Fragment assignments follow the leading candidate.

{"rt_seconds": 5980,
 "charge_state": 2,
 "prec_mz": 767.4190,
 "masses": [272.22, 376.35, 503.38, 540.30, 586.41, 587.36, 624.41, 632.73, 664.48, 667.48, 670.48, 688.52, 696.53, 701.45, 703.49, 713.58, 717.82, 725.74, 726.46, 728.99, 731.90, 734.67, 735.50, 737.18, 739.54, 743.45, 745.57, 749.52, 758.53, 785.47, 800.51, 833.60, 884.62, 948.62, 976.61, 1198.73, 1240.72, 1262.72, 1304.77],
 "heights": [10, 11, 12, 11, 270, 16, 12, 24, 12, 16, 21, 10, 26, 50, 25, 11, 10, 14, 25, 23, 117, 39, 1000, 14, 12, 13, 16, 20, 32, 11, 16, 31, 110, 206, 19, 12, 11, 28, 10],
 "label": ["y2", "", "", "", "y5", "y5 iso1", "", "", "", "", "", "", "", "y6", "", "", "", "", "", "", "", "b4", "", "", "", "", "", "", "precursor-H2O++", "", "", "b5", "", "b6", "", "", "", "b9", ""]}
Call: [TMT6plex]-PM[Oxidation]FIVN[Deamidated]TNVPR
Certainty: possible
Measured neutral mass: 1532.823 Da

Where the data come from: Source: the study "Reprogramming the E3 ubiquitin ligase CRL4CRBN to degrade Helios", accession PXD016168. Sampled organism(s): Homo sapiens. Recorded for this sample: run type: fraction series; strain: Jurkat; material: cells; health: T-cell acute lymphoblastic leukemia cell line; time: 4 hours; tmt channels: vehicle (DMSO) x3, ALV1 1 µM, ALV2 1 µM; fraction: 22. Proteolysis: trypsin. Which instrument and fragmentation? Orbitrap Fusion Lumos and CID. MS2 resolution: low (0.5 m/z tolerance).